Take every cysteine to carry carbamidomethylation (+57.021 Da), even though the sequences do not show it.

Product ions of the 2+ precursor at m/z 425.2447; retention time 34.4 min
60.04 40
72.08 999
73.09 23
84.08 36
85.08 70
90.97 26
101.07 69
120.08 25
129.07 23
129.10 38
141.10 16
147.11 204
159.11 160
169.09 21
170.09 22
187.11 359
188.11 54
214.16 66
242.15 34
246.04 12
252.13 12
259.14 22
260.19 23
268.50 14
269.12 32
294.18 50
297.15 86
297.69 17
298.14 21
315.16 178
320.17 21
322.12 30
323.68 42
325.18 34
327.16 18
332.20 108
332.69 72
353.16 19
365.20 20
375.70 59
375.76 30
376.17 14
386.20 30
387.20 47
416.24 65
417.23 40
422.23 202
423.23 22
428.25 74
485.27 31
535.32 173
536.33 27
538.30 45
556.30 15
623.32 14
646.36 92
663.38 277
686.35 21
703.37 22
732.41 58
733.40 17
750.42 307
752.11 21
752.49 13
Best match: VSQIGAFK (99%)
Monoisotopic mass: 848.4756 Da; Error: -0.9 ppm; Intensity explained: 77%; Protein: DUF4352 domain-containing protein (HFX_0588, I3R253); Position in protein: 88-95; Precursor neutral mass: 848.475 Da; Order not shown by the fragments: none
Fragment assignments: 60.04 imm. S; 72.08 imm. V; 84.08 imm. K-NH3; 120.08 imm. F; 147.11 y1; 159.11 a2; 187.11 b2; 294.18 y2; 297.15 b3-H2O; 298.14 b3-NH3; 315.16 b3; 323.68 y6-NH3^2+; 332.20 y6^2+; 416.24 prec-H2O^2+; 422.23 y4; 428.25 b4; 485.27 b5; 535.32 y5; 538.30 b6-H2O; 556.30 b6; 646.36 y6-NH3; 663.38 y6; 686.35 b7-NH3; 703.37 b7; 732.41 y7-H2O; 733.40 y7-NH3; 750.42 y7

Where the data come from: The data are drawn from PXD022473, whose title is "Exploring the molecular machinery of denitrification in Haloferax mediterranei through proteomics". The sample is from Haloferax mediterranei ATCC 33500. Sample details: strain: R-4 (ATCC 33500); material: membrane fraction (detergent micelles); genotype: wild type; treatment: anaerobic with 50 mM nitrate (denitrifying); time: 6 days anaerobic incubation; medium: 20% salt water with 0.5% yeast extract; extract: Triton X-100 solubilised membrane proteins; method: reversed-phase peptide LC, positive ESI QTOF, Auto MS/MS. The peptides come from proteins digested with trypsin. Fragmentation used: CID.